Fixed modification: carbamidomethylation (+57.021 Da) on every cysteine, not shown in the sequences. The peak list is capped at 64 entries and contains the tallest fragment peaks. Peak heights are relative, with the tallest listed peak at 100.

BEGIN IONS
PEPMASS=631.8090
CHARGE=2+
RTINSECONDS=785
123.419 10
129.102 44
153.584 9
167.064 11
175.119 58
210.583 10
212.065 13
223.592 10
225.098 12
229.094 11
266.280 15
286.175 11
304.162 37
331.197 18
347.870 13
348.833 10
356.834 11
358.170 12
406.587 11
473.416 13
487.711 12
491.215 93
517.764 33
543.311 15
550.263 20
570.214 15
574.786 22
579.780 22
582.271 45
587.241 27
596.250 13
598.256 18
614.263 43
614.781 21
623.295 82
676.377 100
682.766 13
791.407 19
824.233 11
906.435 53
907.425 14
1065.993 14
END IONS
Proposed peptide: NNKDDPEKFR
Reliability: 0.99
Alternative assignments: -
Molecular formula: C53H83N17O19
Calculated monoisotopic mass: 1261.6051 Da
Error: -1.3 ppm
Backbone bonds with an ion: 6 of 9
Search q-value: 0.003
Precursor neutral mass: 1261.603 Da
Stretches of unproven order: P6-F9
Peak annotations:
y1 +R: 175.12
y5: 676.38
y6 +D: 791.41
y7 +D: 906.44
y8^2 +K: 517.76
y9^2 +N: 574.79
b2 +NN: 229.09
b5 +KDD: 587.24
b2-NH3: 212.07
b5-NH3: 570.21
prec-NH3^2: 623.30
int NKD: 358.17

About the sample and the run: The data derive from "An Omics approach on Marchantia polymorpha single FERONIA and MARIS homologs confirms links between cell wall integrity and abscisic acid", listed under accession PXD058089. Species: Marchantia polymorpha. Sample conditions: run type: fraction series; material: thallus with rhizoids; pooled conditions: Tak-1, Tak-2, Mpfer-1, Mpmri-1; extract: strong cation exchange fractionation; fraction: SCX fraction 8. The proteins were cleaved with trypsin. Note that the data were acquired on Q Exactive Plus with HCD fragmentation.